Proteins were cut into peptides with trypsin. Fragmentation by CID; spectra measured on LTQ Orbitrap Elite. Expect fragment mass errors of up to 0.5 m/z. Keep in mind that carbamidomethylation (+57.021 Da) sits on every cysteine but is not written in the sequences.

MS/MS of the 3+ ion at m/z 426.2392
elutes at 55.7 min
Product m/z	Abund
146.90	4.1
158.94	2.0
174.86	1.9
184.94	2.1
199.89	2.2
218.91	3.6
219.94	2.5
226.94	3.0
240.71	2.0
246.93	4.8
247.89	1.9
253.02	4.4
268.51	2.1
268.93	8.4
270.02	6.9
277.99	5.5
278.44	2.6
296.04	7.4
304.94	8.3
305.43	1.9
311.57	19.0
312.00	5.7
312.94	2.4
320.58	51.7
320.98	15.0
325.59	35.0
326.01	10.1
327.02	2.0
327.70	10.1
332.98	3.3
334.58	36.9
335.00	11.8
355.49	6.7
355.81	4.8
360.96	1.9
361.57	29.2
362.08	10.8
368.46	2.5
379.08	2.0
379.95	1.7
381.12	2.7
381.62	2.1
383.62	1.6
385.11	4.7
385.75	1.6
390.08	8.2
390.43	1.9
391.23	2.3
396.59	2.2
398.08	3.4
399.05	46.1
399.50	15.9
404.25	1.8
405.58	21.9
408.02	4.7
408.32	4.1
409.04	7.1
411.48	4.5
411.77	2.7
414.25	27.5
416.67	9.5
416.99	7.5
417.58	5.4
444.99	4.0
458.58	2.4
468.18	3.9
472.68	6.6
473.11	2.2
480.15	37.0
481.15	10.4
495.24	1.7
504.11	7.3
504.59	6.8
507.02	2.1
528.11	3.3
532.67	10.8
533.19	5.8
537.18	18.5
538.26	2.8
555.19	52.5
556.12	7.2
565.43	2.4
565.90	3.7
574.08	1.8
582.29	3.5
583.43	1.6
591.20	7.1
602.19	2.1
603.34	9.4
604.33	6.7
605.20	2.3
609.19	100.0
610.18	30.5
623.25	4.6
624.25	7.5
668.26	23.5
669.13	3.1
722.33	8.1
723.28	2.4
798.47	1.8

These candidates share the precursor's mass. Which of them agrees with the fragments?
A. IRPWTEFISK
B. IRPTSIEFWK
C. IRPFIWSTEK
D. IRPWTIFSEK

IRPTSIEFWK, choice B.

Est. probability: 0.99
Peak identities: 158.94 W immonium, 325.59 b6-H2O²⁺, 334.58 b6²⁺, 361.57 y5²⁺, 390.08 b7-H2O²⁺, 399.05 b7²⁺, 405.58 y6²⁺, 468.18 b4, 480.15 y3, 481.15 y3 13C, 537.18 b5-H2O, 538.26 b5-H2O 13C, 555.19 b5, 556.12 b5 13C, 609.19 y4, 610.18 y4 13C, 668.26 b6, 669.13 b6 13C, 722.33 y5, 723.28 y5 13C